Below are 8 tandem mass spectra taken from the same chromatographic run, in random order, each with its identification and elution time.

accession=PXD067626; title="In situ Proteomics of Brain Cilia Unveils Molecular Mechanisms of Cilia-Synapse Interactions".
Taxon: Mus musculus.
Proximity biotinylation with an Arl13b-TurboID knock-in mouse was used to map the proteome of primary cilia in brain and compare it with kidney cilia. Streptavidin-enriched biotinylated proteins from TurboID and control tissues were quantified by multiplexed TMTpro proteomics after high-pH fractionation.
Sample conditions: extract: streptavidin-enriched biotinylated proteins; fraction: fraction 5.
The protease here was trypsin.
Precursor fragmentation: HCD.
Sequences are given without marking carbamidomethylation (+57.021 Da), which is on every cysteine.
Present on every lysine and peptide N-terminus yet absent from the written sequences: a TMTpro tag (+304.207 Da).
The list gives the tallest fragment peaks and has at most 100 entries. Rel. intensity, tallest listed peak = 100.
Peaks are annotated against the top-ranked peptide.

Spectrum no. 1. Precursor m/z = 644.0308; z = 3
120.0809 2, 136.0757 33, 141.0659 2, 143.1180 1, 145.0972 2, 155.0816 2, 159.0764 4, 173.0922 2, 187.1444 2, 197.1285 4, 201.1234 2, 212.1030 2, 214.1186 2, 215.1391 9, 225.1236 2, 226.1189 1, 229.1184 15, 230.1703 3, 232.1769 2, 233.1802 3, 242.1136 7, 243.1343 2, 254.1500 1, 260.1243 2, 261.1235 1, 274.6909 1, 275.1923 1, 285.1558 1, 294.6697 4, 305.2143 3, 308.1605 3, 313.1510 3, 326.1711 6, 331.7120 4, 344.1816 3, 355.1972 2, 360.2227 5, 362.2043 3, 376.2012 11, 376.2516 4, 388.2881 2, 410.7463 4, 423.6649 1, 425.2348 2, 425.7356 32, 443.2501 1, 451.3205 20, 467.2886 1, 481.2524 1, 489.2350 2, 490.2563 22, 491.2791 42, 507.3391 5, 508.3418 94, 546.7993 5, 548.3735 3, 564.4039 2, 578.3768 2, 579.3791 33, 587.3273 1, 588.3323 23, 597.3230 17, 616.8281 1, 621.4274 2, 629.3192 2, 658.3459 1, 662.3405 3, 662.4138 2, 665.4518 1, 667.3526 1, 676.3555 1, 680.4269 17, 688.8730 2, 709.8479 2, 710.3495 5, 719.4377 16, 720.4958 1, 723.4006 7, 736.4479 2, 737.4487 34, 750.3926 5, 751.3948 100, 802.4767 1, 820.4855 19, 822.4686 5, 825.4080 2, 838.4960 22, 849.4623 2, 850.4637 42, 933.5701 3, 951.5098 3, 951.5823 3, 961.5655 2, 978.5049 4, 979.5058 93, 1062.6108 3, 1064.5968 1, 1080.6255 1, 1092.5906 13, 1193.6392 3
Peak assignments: {"451.3205": "y1 +K", "508.3418": "y2 +G", "579.3791": "y3 +A", "680.4269": "y4 +T", "737.4487": "y5 +G", "838.4960": "y6 +T", "951.5823": "y7 +I", "1080.6255": "y8 +E", "376.2516": "b1 +A", "491.2791": "b2 +D", "588.3323": "b3 +P", "751.3948": "b4 +Y", "850.4637": "b5 +V", "979.5058": "b6 +E", "1092.5906": "b7 +I", "1193.6392": "b8 +T", "662.4138": "y4-H2O", "331.7120": "y4-H2O++", "719.4377": "y5-H2O", "360.2227": "y5-H2O++", "820.4855": "y6-H2O", "410.7463": "y6-H2O++", "933.5701": "y7-H2O", "467.2886": "y7-H2O++", "1062.6108": "y8-H2O", "723.4006": "a4", "822.4686": "a5", "951.5098": "a6", "1064.5968": "a7", "141.0659": "int. TG-H2O", "145.0972": "int. TA-CO", "155.0816": "int. TA-H2O", "159.0764": "int. TG", "173.0922": "int. TA", "187.1444": "int. IT-CO", "197.1285": "int. IT-H2O", "201.1234": "int. VE-CO", "215.1391": "int. IT", "225.1236": "int. EI-H2O", "229.1184": "int. VE", "242.1136": "int. TGT-H2O", "243.1343": "int. EI", "260.1243": "int. TGT", "261.1235": "int. PY", "326.1711": "int. EIT-H2O", "344.1816": "int. EIT", "443.2501": "int. VEIT", "489.2350": "int. PYVE", "136.0757": "Imm-Y", "305.2143": "intact tag"}
Potential peptides:
#1 ADPYVEITGTAGK - 0.99
Eluted at 57.7 min

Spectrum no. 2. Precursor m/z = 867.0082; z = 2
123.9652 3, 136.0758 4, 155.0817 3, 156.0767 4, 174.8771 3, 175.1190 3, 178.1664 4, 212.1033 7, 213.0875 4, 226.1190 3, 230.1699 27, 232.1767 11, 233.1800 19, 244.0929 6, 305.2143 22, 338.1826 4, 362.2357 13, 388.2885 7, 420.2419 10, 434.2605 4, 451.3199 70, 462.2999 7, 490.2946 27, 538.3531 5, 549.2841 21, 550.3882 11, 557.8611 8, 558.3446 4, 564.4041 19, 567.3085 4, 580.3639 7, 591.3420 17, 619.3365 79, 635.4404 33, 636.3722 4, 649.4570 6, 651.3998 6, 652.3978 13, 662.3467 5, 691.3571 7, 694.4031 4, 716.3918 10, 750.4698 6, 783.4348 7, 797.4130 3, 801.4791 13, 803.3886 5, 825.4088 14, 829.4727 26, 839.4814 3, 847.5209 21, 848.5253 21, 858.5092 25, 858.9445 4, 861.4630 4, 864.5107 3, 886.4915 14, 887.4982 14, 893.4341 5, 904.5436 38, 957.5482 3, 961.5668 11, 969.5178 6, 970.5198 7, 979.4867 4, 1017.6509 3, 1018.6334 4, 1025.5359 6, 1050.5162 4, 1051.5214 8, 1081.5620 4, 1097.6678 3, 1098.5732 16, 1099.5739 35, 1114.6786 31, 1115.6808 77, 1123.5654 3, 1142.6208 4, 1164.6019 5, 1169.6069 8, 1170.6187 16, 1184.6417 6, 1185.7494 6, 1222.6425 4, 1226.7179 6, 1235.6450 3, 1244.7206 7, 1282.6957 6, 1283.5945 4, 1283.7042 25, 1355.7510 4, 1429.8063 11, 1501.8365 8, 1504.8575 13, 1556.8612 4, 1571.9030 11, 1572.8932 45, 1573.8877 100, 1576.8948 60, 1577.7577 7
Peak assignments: {"451.3199": "y1 +K", "564.4041": "y2 +L", "635.4404": "y3 +A", "750.4698": "y4 +D", "847.5209": "y5 +P", "904.5436": "y6 +G", "1114.6786": "y8 +PL", "362.2357": "b1 +G", "490.2946": "b2 +Q", "619.3365": "b3 +E", "716.3918": "b4 +P", "829.4727": "b5 +L", "886.4915": "b6 +G", "1098.5732": "b8 +PD", "1169.6069": "b9 +A", "1282.6957": "b10 +L", "462.2999": "a2", "591.3420": "a3", "801.4791": "a5", "305.2143": "intact tag", "848.5253": "y5 isotope", "887.4982": "b6 isotope"}
Potential peptides:
#1 GQEPLGPDALK - 0.99
Eluted at 52.2 min

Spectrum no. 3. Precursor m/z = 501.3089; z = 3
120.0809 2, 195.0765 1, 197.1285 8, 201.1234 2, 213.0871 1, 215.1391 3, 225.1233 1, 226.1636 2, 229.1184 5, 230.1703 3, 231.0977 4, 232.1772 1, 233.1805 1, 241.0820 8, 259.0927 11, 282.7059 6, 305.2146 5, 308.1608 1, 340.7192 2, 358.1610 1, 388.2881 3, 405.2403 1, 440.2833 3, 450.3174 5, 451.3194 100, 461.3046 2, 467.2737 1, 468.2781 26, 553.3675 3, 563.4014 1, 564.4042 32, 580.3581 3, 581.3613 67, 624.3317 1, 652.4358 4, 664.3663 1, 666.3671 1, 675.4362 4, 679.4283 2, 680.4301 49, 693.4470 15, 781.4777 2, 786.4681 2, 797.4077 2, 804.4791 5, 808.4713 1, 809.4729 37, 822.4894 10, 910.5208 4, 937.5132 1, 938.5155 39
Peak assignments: {"451.3194": "y1 +K", "226.1636": "y1++", "564.4042": "y2 +I", "282.7059": "y2++", "693.4470": "y3 +E", "822.4894": "y4 +E", "468.2781": "b1 +Y", "581.3613": "b2 +L", "680.4301": "b3 +V", "809.4729": "b4 +E", "938.5155": "b5 +E", "675.4362": "y3-H2O", "804.4791": "y4-H2O", "440.2833": "a1", "553.3675": "a2", "652.4358": "a3", "781.4777": "a4", "910.5208": "a5", "201.1234": "int. VE-CO", "229.1184": "int. VE", "231.0977": "int. EE-CO", "241.0820": "int. EE-H2O", "259.0927": "int. EE", "358.1610": "int. VEE", "305.2146": "intact tag"}
Potential peptides:
#1 YLVEEIK - 0.99
Eluted at 66.8 min

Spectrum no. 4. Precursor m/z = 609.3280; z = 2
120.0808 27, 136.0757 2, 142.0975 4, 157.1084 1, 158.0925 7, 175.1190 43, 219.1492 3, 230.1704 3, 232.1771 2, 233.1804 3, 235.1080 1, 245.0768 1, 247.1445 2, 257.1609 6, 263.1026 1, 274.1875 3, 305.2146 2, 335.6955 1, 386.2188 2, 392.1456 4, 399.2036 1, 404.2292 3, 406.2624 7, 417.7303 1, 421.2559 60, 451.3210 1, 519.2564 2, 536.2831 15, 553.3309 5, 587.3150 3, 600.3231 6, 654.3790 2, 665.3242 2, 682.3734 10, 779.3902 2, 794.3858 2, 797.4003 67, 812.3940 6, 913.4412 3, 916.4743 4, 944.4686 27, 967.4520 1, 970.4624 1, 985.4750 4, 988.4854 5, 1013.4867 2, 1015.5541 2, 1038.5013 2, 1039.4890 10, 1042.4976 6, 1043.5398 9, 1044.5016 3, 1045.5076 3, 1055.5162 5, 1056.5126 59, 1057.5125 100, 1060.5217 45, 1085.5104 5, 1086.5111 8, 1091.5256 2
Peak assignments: {"175.1190": "y1 +R", "274.1875": "y2 +V", "421.2559": "y3 +F", "536.2831": "y4 +D", "665.3242": "y5 +E", "812.3940": "y6 +F", "406.2624": "b1 +T", "553.3309": "b2 +F", "682.3734": "b3 +E", "797.4003": "b4 +D", "944.4686": "b5 +F", "1043.5398": "b6 +V", "157.1084": "y1-H2O", "158.0925": "y1-NH3", "257.1609": "y2-NH3", "404.2292": "y3-NH3", "519.2564": "y4-NH3", "794.3858": "y6-H2O", "779.3902": "b4-H2O", "654.3790": "a3", "916.4743": "a5", "600.3231": "parent-H2O++", "219.1492": "int. FV-CO", "235.1080": "int. DF-CO", "245.0768": "int. ED", "247.1445": "int. FV", "263.1026": "int. DF", "392.1456": "int. FED", "120.0808": "Imm-F", "305.2146": "intact tag"}
Potential peptides:
#1 TFEDFVR - 0.99
Eluted at 56.1 min

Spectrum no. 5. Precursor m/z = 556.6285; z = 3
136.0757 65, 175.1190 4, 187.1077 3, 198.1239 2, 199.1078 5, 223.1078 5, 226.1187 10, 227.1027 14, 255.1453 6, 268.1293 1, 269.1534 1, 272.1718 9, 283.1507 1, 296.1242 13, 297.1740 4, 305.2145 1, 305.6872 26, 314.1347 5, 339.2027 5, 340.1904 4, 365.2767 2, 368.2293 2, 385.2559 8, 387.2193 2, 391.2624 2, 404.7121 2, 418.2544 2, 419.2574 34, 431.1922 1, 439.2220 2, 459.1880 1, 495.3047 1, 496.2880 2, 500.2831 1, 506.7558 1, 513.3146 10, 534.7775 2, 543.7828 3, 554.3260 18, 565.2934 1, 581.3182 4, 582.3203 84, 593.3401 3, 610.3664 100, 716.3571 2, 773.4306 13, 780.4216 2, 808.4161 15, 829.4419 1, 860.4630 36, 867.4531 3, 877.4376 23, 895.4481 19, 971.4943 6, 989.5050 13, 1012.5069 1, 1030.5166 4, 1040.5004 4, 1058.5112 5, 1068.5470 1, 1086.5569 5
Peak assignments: {"175.1190": "y1 +R", "272.1718": "y2 +P", "385.2559": "y3 +L", "513.3146": "y4 +Q", "610.3664": "y5 +P", "305.6872": "y5++", "773.4306": "y6 +Y", "387.2193": "y6++", "860.4630": "y7 +S", "989.5050": "y8 +E", "1086.5569": "y9 +P", "543.7828": "y9++", "419.2574": "b1 +N", "582.3203": "b2 +Y", "808.4161": "b4 +PE", "895.4481": "b5 +S", "1058.5112": "b6 +Y", "255.1453": "y2-NH3", "368.2293": "y3-NH3", "495.3047": "y4-H2O", "496.2880": "y4-NH3", "593.3401": "y5-NH3", "297.1740": "y5-NH3++", "971.4943": "y8-H2O", "1068.5470": "y9-H2O", "534.7775": "y9-H2O++", "565.2934": "b2-NH3", "877.4376": "b5-H2O", "1040.5004": "b6-H2O", "391.2624": "a1", "554.3260": "a2", "780.4216": "a4", "867.4531": "a5", "1030.5166": "a6", "198.1239": "int. PQ-CO", "199.1078": "int. PE-CO", "226.1187": "int. PQ", "227.1027": "int. PE", "296.1242": "int. PES-H2O", "314.1347": "int. PES", "339.2027": "int. PQL", "136.0757": "Imm-Y", "305.2145": "intact tag"}
Potential peptides:
#1 NYPESYPQLPR - 0.99
Eluted at 46.2 min

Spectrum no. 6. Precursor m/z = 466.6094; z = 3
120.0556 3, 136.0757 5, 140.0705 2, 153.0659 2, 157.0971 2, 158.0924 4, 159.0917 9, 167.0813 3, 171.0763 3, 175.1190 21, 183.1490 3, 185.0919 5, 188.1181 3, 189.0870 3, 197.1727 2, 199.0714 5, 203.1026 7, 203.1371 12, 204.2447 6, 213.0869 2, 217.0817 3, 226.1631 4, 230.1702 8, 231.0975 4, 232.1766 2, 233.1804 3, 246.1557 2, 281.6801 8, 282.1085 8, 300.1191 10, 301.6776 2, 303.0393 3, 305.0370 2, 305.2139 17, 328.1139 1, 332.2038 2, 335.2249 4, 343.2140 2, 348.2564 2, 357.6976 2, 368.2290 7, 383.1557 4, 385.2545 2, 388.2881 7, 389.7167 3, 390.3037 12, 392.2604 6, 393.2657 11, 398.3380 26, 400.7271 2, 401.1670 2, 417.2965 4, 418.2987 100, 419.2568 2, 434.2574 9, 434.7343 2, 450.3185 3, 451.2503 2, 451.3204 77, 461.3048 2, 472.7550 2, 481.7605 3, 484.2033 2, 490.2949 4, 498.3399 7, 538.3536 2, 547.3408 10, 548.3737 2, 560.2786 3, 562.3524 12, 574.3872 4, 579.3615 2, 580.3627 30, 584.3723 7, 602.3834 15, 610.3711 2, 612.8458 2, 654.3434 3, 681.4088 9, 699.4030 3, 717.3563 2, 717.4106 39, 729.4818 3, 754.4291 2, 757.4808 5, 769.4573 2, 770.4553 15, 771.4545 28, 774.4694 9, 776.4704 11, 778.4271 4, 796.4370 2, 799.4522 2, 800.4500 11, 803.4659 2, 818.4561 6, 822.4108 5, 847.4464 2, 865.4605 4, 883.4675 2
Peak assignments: {"451.3204": "y1 +K", "226.1631": "y1++", "580.3627": "y2 +E", "681.4088": "y3 +T", "796.4370": "y4 +D", "883.4675": "y5 +S", "418.2987": "b1 +L", "602.3834": "b3 +PS", "717.4106": "b4 +D", "818.4561": "b5 +T", "562.3524": "y2-H2O", "281.6801": "y2-H2O++", "332.2038": "y3-H2O++", "778.4271": "y4-H2O", "389.7167": "y4-H2O++", "865.4605": "y5-H2O", "481.7605": "y6-H2O++", "584.3723": "b3-H2O", "699.4030": "b4-H2O", "800.4500": "b5-H2O", "390.3037": "a1", "574.3872": "a3", "157.0971": "int. PS-CO", "167.0813": "int. PS-H2O", "185.0919": "int. PS", "189.0870": "int. DT-CO", "199.0714": "int. DT-H2O", "203.1026": "int. TE-CO", "213.0869": "int. TE-H2O", "217.0817": "int. DT", "231.0975": "int. TE", "282.1085": "int. PSD-H2O", "300.1191": "int. PSD", "401.1670": "int. PSDT", "305.2139": "intact tag"}
Potential peptides:
#1 LPSDTEK - 0.99
Eluted at 33.0 min

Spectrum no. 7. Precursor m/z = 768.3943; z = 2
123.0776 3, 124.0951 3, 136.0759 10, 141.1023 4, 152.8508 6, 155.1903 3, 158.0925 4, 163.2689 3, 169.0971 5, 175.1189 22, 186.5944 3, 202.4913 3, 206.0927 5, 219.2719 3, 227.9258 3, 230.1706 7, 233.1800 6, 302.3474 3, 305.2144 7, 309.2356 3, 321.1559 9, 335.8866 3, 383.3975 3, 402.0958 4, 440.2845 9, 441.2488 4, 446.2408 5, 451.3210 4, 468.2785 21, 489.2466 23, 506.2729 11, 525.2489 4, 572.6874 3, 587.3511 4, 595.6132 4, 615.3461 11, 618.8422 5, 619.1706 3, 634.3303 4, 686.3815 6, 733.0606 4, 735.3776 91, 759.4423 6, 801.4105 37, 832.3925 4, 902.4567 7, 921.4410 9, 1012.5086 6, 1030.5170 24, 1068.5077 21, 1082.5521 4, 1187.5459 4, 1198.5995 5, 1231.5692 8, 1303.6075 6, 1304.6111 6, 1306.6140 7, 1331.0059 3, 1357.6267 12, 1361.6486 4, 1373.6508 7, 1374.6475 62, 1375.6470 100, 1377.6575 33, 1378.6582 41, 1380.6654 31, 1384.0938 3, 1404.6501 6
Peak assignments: {"175.1189": "y1 +R", "506.2729": "y4 +PAY", "634.3303": "y5 +Q", "735.3776": "y6 +T", "921.4410": "y8 +AD", "1068.5077": "y9 +F", "468.2785": "b1 +Y", "615.3461": "b2 +F", "686.3815": "b3 +A", "801.4105": "b4 +D", "902.4567": "b5 +T", "1030.5170": "b6 +Q", "1198.5995": "b8 +PA", "158.0925": "y1-NH3", "321.1559": "y2-NH3", "489.2466": "y4-NH3", "832.3925": "y7-H2O", "1012.5086": "b6-H2O", "440.2845": "a1", "587.3511": "a2", "141.1023": "int. PA-CO", "169.0971": "int. PA", "136.0759": "Imm-Y", "305.2144": "intact tag"}
Potential peptides:
#1 YFADTQPAYR - 0.99
Eluted at 39.8 min

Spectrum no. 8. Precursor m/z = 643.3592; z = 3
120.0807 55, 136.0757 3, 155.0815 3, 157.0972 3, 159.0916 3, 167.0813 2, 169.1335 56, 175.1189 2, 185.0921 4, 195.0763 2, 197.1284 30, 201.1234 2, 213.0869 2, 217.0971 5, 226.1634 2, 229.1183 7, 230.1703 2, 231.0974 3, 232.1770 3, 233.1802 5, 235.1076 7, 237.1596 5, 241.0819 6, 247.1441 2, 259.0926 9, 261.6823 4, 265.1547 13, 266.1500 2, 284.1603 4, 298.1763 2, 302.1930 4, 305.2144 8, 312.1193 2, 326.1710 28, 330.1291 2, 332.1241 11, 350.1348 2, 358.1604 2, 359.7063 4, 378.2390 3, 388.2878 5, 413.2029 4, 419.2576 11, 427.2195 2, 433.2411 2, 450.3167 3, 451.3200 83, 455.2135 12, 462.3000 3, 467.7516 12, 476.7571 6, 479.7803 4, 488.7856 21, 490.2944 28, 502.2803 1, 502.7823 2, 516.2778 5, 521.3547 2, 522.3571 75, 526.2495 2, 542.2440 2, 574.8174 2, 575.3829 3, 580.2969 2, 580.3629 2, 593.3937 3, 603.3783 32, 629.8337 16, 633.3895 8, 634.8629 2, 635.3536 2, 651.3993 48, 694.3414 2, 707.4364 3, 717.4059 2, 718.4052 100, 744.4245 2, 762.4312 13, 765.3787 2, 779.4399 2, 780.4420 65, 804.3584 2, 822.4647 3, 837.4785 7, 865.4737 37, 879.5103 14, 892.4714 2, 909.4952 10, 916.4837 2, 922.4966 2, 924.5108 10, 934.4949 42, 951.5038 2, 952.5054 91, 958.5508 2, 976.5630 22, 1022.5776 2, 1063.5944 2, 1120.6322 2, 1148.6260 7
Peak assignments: {"451.3200": "y1 +K", "226.1634": "y1++", "522.3571": "y2 +A", "261.6823": "y2++", "651.3993": "y3 +E", "780.4420": "y4 +E", "879.5103": "y5 +V", "976.5630": "y6 +P", "488.7856": "y6++", "1063.5944": "y7 +S", "419.2576": "b1 +N", "490.2944": "b2 +A", "603.3783": "b3 +L", "718.4052": "b4 +D", "865.4737": "b5 +F", "952.5054": "b6 +S", "1148.6260": "b8 +PV", "633.3895": "y3-H2O", "762.4312": "y4-H2O", "958.5508": "y6-H2O", "479.7803": "y6-H2O++", "934.4949": "b6-H2O", "462.3000": "a2", "575.3829": "a3", "837.4785": "a5", "924.5108": "a6", "1120.6322": "a8", "157.0972": "int. SP-CO", "167.0813": "int. SP-H2O", "169.1335": "int. PV-CO", "185.0921": "int. SP", "197.1284": "int. PV", "201.1234": "int. LD-CO", "217.0971": "int. FS-H2O", "229.1183": "int. LD", "231.0974": "int. EE-CO", "235.1076": "int. FS", "241.0819": "int. EE-H2O", "259.0926": "int. EE", "266.1500": "int. SPV-H2O", "284.1603": "int. SPV", "312.1193": "int. EEA-H2O", "326.1710": "int. PVE", "330.1291": "int. EEA", "332.1241": "int. DFS-H2O", "350.1348": "int. DFS", "358.1604": "int. VEE", "413.2029": "int. SPVE", "455.2135": "int. PVEE", "526.2495": "int. PVEEA", "120.0807": "Imm-F", "305.2144": "intact tag"}
Potential peptides:
#1 NALDFSPVEEAK - 0.99
Eluted at 66.8 min